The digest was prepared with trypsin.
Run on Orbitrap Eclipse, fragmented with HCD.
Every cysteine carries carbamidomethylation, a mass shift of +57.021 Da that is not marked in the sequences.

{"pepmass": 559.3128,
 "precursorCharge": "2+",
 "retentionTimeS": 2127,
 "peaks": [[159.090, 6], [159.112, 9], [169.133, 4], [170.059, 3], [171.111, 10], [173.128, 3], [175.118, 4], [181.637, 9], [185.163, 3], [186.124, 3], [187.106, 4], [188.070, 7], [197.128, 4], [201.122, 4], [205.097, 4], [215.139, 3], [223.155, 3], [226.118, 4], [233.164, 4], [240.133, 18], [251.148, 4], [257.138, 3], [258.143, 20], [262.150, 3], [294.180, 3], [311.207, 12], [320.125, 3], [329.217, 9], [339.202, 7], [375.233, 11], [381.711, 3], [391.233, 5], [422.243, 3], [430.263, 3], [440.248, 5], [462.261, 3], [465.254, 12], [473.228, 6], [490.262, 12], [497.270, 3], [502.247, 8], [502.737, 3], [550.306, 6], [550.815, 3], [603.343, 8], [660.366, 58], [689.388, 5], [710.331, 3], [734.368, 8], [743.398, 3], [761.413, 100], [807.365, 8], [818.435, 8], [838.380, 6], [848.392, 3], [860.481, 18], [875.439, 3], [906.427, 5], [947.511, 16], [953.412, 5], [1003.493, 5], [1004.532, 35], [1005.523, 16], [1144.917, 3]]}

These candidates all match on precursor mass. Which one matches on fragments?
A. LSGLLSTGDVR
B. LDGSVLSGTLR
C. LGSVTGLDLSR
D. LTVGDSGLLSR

Pick C, LGSVTGLDLSR.

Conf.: near certain, 99%
Marked peaks:
175.118,y(1)
262.150,y(2)
375.233,y(3)
490.262,y(4)
603.343,y(5)
660.366,y(6)
761.413,y(7)
860.481,y(8)
947.511,y(9)
1004.532,y(10)
171.111,b(2)
258.143,b(3)
743.398,b(8)
473.228,y(4)-17
465.254,y(9)-18^2
240.133,b(3)-18
339.202,b(4)-18
440.248,b(5)-18
497.270,b(6)-18
550.306,p-18^2
159.112,int. SV-28
173.128,int. VT-28
187.106,int. SV
201.122,int. VT